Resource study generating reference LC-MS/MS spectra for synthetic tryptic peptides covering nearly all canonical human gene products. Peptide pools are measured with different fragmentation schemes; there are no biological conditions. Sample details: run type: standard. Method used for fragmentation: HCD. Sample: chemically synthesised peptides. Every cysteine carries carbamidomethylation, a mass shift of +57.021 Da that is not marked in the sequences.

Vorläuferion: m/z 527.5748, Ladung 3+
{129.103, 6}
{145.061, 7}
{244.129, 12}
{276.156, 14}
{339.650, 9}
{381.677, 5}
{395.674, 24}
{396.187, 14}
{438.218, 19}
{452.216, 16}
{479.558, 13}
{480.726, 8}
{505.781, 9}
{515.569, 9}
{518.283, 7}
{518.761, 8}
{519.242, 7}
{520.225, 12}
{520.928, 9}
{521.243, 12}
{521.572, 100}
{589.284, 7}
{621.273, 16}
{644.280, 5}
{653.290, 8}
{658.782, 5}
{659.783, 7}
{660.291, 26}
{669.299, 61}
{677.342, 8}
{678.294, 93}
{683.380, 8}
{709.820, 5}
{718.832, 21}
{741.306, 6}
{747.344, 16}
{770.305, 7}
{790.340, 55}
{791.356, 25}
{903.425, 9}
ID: SGVCKEEIGTEDEK, 99%
Modifications: only the fixed ones | Calculated monoisotopic mass: 1579.7036 Da | Precursor error: -0.6 ppm | Measured neutral mass: 1579.703 Da | Order not shown by the fragments: K5-E7, E11-D12, E13-K14
Peak annotations:
{129.103, 6} = y1-18
{145.061, 7} = b2
{244.129, 12} = b3
{276.156, 14} = y2
{339.650, 9} = y6^2
{381.677, 5} = none
{395.674, 24} = b7^2
{396.187, 14} = none
{438.218, 19} = none
{452.216, 16} = b8^2
{479.558, 13} = y12^3
{480.726, 8} = b9^2
{505.781, 9} = none
{515.569, 9} = none
{518.283, 7} = none
{518.761, 8} = none
{519.242, 7} = none
{520.225, 12} = y4
{520.928, 9} = none
{521.243, 12} = none
{521.572, 100} = precursor-18^3
{589.284, 7} = y10^2
{621.273, 16} = y5
{644.280, 5} = none
{653.290, 8} = b12^2
{658.782, 5} = none
{659.783, 7} = none
{660.291, 26} = none
{669.299, 61} = y11^2
{677.342, 8} = none
{678.294, 93} = y6
{683.380, 8} = none
{709.820, 5} = y12-18^2
{718.832, 21} = y12^2
{741.306, 6} = none
{747.344, 16} = y13^2
{770.305, 7} = none
{790.340, 55} = b7
{791.356, 25} = none
{903.425, 9} = b8